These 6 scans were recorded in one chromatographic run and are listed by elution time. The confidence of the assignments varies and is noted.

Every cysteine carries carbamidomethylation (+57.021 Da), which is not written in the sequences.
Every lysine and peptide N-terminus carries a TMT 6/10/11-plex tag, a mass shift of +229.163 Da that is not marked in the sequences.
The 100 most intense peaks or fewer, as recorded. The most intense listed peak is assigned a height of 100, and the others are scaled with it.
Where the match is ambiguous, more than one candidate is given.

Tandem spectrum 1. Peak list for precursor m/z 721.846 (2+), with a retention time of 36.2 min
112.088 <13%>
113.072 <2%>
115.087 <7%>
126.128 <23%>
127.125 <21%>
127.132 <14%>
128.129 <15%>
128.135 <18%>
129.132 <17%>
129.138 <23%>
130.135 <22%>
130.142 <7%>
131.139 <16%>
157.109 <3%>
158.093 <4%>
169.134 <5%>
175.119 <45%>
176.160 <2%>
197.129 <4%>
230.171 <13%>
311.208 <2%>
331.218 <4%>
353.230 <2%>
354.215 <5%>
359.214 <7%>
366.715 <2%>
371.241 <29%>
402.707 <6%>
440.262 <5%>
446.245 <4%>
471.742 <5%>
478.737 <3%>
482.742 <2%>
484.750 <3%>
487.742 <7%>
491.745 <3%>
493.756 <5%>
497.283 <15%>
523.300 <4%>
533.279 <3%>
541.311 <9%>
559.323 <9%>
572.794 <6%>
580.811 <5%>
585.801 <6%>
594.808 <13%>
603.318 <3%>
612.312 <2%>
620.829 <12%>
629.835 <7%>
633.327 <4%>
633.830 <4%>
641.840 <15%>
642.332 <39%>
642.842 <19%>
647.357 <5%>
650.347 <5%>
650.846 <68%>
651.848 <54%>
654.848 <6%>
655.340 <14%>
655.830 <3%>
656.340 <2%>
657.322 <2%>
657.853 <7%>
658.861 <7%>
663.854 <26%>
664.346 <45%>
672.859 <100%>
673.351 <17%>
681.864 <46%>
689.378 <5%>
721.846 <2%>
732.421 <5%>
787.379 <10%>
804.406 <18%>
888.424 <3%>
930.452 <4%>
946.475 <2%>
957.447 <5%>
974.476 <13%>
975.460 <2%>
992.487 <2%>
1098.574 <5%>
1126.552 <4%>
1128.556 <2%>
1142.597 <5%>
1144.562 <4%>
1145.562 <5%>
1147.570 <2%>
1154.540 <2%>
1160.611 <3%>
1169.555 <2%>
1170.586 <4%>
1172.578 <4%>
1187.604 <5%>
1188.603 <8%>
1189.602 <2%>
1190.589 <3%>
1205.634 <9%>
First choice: ESSRDTS[Phospho]PVR
Est. probability: 0.99
Modifications: phosphorylation on S7 | Chemical formula: C52[13C]4H97N17[15N]O24P | Monoisotopic mass: 1441.6765 Da
Identified fragments: 175.12 y1+, 371.24 y3+, 359.21 b1+, 446.25 b2+, 533.28 b3+, 689.38 b4+, 804.41 b5+, 402.71 b5++, 157.11 y1-H2O+, 158.09 y1-NH3+, 353.23 y3-H2O+, 354.22 y3-NH3+, 440.26 y4-H3PO4+, 541.31 y5-H3PO4+, 493.76 y9-H3PO4++, 787.38 b5-NH3+, 888.42 b6-NH3+, 974.48 b7-H3PO4+, 487.74 b7-H3PO4++, 585.80 b9-H3PO4++, 331.22 a1+, 672.86 precursor-H3PO4++, 721.85 precursor++, 112.09 immonium R-NH3, 230.17 intact tag, 126.13 reporter ion, 127.13 reporter ion, 127.13 reporter ion, 128.13 reporter ion, 128.14 reporter ion, 129.13 reporter ion, 129.14 reporter ion, 130.14 reporter ion, 130.14 reporter ion, 131.14 reporter ion

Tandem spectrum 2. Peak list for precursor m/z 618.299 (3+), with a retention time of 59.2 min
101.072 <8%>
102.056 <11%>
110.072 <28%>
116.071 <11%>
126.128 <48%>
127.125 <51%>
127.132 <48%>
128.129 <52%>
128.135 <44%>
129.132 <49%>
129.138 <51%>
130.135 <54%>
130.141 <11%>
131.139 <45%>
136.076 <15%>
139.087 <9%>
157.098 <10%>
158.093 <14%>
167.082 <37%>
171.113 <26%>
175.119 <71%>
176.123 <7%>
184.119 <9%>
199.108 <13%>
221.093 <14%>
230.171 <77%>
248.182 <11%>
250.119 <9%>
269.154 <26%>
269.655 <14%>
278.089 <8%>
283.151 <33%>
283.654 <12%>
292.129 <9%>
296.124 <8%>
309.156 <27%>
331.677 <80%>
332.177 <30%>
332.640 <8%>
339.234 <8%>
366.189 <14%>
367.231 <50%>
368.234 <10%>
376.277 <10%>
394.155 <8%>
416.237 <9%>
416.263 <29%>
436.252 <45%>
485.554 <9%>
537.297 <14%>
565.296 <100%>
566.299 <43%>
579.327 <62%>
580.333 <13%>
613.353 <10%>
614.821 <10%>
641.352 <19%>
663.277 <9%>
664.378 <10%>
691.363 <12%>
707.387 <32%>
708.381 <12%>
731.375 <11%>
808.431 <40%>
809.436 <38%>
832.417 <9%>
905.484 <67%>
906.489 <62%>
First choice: HS[Phospho]EPSTPTQYGALR
Est. probability: 0.98
Modifications: phosphorylation on S2 | Chemical formula: C74[13C]4H123N21[15N]O28P | Monoisotopic mass: 1851.8719 Da
Identified fragments: 175.12 y1+, 416.26 y4+, 579.33 y5+, 707.39 y6+, 808.43 y7+, 905.48 y8+, 367.23 b1+, 184.12 b1++, 663.28 b3+, 158.09 y1-NH3+, 436.25 b2-H3PO4+, 565.30 b3-H3PO4+, 283.15 b3-H3PO4++, 331.68 b4-H3PO4++, 339.23 a1+, 171.11 TP-CO internal, 199.11 TP internal, 221.09 YG internal, 292.13 QY internal, 101.07 immonium Q, 102.06 immonium E, 110.07 immonium H, 136.08 immonium Y, 230.17 intact tag, 126.13 reporter ion, 127.13 reporter ion, 127.13 reporter ion, 128.13 reporter ion, 128.14 reporter ion, 129.13 reporter ion, 129.14 reporter ion, 130.14 reporter ion, 130.14 reporter ion, 131.14 reporter ion, 176.12 y1+ 13C, 283.65 b3-H3PO4++ 13C, 332.18 b4-H3PO4++ 13C, 368.23 b1+ 13C, 566.30 b3-H3PO4+ 13C, 580.33 y5+ 13C, 809.44 y7+ 13C, 906.49 y8+ 13C

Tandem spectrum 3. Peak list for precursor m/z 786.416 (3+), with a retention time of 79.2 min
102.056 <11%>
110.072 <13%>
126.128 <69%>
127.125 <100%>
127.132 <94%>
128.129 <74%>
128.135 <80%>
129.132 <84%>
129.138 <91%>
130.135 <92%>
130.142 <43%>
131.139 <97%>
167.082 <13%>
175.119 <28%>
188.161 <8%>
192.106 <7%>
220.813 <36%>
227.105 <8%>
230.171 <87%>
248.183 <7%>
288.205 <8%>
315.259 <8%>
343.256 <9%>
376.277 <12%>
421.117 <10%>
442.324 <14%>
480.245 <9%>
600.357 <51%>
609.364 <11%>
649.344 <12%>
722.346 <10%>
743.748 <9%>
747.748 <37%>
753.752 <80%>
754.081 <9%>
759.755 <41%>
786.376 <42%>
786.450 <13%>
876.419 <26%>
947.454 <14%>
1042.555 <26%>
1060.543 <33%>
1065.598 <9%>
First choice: LVS[Phospho]SKEDLAGPSAGSSSAR
Est. probability: 0.50
Competing matches: LVSS[Phospho]KEDLAGPSAGSSSAR 0.40
The fragments leave the site open.
Identified fragments, assuming the first: 175.12 y1+, 722.35 y8+, 876.42 y10+, 947.45 y11+, 1060.54 y12+, 343.26 b1+, 442.32 b2+, 649.34 b7++, 600.36 b7-H3PO4++, 315.26 a1+, 753.75 precursor-H3PO4+++, 102.06 immonium E, 230.17 intact tag, 126.13 reporter ion, 127.13 reporter ion, 127.13 reporter ion, 128.13 reporter ion, 128.14 reporter ion, 129.13 reporter ion, 129.14 reporter ion, 130.14 reporter ion, 130.14 reporter ion, 131.14 reporter ion, 754.08 precursor-H3PO4+++ 13C

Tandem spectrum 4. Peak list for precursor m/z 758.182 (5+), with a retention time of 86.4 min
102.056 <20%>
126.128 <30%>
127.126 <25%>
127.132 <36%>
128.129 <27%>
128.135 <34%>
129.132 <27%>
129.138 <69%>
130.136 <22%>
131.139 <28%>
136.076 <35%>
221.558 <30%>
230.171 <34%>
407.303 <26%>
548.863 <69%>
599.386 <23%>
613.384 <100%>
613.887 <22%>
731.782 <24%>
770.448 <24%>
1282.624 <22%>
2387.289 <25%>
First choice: LLKPGEEPSEY[Phospho]TDEEDTKDHSKQD
Est. probability: 0.30
Competing matches: LLKPGEEPSEYTDEEDTKDHS[Phospho]KQD 0.10; LLKPGEEPS[Phospho]EYTDEEDTKDHSKQD 0.05; LLKPGEEPSEYT[Phospho]DEEDTKDHSKQD 0.05; something unlisted 0.50
The fragments leave the site open.
Identified fragments, assuming the first: 407.30 b3++, 548.86 b6++, 613.38 b7++, 102.06 immonium E, 136.08 immonium Y, 230.17 intact tag, 126.13 reporter ion, 127.13 reporter ion, 127.13 reporter ion, 128.13 reporter ion, 128.14 reporter ion, 129.13 reporter ion, 129.14 reporter ion, 130.14 reporter ion, 131.14 reporter ion, 613.89 b7++ 13C

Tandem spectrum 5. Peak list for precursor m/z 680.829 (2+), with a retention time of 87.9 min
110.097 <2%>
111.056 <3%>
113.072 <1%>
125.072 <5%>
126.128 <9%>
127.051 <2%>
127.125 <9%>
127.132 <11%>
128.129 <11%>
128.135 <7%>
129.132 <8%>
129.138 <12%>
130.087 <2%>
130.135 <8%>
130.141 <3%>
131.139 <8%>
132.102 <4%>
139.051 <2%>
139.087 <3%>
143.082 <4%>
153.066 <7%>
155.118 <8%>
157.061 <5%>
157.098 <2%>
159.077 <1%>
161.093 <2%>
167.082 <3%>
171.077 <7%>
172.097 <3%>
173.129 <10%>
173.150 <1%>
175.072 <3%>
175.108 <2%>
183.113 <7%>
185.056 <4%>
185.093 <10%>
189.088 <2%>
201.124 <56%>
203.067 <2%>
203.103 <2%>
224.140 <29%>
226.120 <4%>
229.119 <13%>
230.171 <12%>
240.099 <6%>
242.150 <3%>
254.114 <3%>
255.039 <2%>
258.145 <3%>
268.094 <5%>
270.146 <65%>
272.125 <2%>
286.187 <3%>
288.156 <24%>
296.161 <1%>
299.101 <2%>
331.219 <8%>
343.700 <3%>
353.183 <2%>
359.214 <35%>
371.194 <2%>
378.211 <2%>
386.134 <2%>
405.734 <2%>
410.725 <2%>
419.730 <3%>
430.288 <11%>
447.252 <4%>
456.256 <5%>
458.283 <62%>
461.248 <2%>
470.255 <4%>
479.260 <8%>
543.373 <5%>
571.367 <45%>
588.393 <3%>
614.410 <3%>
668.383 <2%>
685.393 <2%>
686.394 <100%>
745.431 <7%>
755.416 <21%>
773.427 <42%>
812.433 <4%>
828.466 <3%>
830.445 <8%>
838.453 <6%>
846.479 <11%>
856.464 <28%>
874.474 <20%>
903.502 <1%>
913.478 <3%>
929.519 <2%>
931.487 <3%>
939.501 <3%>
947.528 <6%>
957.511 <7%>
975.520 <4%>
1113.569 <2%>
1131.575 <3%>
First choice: EVLDSTTSS[Phospho]L
Est. probability: 0.95
Competing matches: EVLDSTTS[Phospho]SL 0.05
The fragments leave the site open.
Modifications: phosphorylation on S9 | Chemical formula: C51[13C]4H95N11[15N]O25P | Monoisotopic mass: 1359.6373 Da
Identified fragments, assuming the first: 132.10 y1+, 299.10 y2+, 386.13 y3+, 359.21 b1+, 458.28 b2+, 571.37 b3+, 686.39 b4+, 773.43 b5+, 874.47 b6+, 975.52 b7+, 201.12 y2-H3PO4+, 288.16 y3-H3PO4+, 668.38 b4-H2O+, 755.42 b5-H2O+, 856.46 b6-H2O+, 957.51 b7-H2O+, 1131.58 b9-H3PO4+, 331.22 a1+, 430.29 a2+, 543.37 a3+, 745.43 a5+, 846.48 a6+, 947.53 a7+, 161.09 ST-CO internal, 171.08 ST-H2O internal, 175.07 DS-CO internal, 175.11 TT-CO internal, 185.06 DS-H2O internal, 185.09 TT-H2O internal, 189.09 ST internal, 203.07 DS internal, 203.10 TT internal, 229.12 LD internal, 255.04 SS[Phospho] internal, 230.17 intact tag, 126.13 reporter ion, 127.13 reporter ion, 127.13 reporter ion, 128.13 reporter ion, 128.14 reporter ion, 129.13 reporter ion, 129.14 reporter ion, 130.14 reporter ion, 130.14 reporter ion, 131.14 reporter ion

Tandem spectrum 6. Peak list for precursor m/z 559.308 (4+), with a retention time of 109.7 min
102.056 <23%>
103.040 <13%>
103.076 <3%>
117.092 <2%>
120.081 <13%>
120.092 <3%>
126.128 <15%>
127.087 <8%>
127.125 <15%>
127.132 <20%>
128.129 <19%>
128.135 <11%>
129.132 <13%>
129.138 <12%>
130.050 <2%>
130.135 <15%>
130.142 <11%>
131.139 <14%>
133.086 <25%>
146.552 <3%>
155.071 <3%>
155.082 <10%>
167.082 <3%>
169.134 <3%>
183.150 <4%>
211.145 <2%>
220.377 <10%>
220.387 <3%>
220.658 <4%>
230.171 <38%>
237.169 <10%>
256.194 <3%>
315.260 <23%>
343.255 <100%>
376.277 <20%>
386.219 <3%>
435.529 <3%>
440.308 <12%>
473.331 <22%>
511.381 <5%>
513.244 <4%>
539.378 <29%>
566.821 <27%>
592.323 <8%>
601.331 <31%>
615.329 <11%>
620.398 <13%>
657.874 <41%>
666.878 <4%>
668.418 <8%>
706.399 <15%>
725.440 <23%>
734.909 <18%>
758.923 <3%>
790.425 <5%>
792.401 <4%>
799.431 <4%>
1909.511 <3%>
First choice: IPVEGPLS[Phospho]PSRGDFPK
Est. probability: 0.98
Modifications: phosphorylation on S8 | Chemical formula: C93[13C]8H163N22[15N]2O30P | Monoisotopic mass: 2233.1914 Da
Identified fragments: 376.28 y1+, 473.33 y2+, 237.17 y2++, 620.40 y3+, 566.82 y8++, 343.26 b1+, 440.31 b2+, 539.38 b3+, 668.42 b4+, 725.44 b5+, 601.33 y9-H3PO4++, 657.87 y10-H3PO4++, 706.40 y11-H3PO4++, 734.91 y12-H3PO4++, 799.43 y13-H3PO4++, 758.92 b13-H3PO4++, 315.26 a1+, 511.38 a3+, 127.09 GP-CO internal, 155.08 GP internal, 183.15 PL-CO internal, 211.15 PL internal, 513.24 PSRGD internal, 102.06 immonium E, 120.08 immonium F, 230.17 intact tag, 126.13 reporter ion, 127.13 reporter ion, 127.13 reporter ion, 128.13 reporter ion, 128.14 reporter ion, 129.13 reporter ion, 129.14 reporter ion, 130.14 reporter ion, 130.14 reporter ion, 131.14 reporter ion

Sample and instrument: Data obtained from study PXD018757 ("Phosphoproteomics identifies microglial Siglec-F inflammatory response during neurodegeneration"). Organism of origin: Mus musculus. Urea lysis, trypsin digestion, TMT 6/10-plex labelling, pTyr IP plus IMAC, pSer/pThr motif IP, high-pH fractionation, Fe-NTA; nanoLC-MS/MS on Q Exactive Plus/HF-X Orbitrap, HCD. Sample details: method: TMT labelled, phosphopeptide enrichment, LC-MS/MS. Proteins were digested with trypsin. Fragmentation: HCD.